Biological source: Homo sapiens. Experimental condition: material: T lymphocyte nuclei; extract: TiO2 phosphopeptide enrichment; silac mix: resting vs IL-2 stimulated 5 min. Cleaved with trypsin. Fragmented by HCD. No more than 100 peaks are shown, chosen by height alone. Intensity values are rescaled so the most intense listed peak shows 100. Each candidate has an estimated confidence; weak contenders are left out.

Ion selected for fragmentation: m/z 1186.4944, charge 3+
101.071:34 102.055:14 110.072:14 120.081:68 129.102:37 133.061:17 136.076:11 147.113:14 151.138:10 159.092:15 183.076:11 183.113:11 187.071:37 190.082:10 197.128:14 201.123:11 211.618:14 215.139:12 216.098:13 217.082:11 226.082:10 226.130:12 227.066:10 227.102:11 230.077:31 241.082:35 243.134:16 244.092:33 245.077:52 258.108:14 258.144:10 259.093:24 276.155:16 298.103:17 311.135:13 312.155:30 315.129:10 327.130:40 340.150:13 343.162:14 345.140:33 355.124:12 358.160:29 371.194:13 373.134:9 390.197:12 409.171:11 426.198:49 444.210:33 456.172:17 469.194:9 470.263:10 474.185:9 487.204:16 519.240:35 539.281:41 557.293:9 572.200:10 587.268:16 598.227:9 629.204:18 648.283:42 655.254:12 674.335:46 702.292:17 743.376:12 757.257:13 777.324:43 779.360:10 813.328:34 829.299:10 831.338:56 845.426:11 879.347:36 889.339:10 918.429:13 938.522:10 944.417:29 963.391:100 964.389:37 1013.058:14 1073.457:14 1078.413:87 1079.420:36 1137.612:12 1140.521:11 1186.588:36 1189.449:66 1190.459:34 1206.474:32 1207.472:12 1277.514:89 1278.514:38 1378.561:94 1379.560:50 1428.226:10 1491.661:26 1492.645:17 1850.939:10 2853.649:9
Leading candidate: EDIESQEIEAQEGEDDTFLTAQDGEEEENEK with an M+1 precursor
How sure: 0.85
Could also be: EDIESQEIEAQ(+0.98)EGEDDTFLTAQDGEEEENEK, probability 0.05
Formula: C144H218N36O69
Protein's organism: Homo sapiens
Measured neutral mass: 3556.461 Da (M+1 peak)
Order taken from the database: E1-D2, S5-Q6, A10-L19, G24-E25
Fragment assignments (first sequence):
101.071 → imm(Q)
102.055 → a1
120.081 → imm(F)
129.102 → y1-H2O
147.113 → y1
187.071 → internal-EG
197.128 → internal-LT-H2O
215.139 → internal-LT
216.098 → internal-SQ
217.082 → a2
227.066 → b2-H2O
241.082 → internal-EE-H2O
243.134 → internal-IE
244.092 → internal-QD
245.077 → b2
258.108 → internal-QE
258.144 → y2-H2O
259.093 → internal-EE
276.155 → y2
315.129 → internal-QEG
327.130 → internal-ESQ-H2O
340.150 → b3-H2O
345.140 → internal-ESQ
355.124 → internal-EEN-H2O
358.160 → b3
371.194 → internal-QEI
373.134 → internal-EEN
390.197 → y3
469.194 → b4-H2O
474.185 → internal-ESQE
487.204 → b4
519.240 → y4
648.283 → y5
702.292 → b6
777.324 → y6
813.328 → b7-H2O
831.338 → b7
889.339 → y7-NH3
944.417 → b8
963.391 → y8
964.389 → y8 isotope
1073.457 → b9
1078.413 → y9
1079.420 → y9 isotope
1189.449 → y10-NH3
1190.459 → y10-NH3 isotope
1206.474 → y10
1207.472 → y10 isotope
1277.514 → y11
1278.514 → y11 isotope
1378.561 → y12
1379.560 → y12 isotope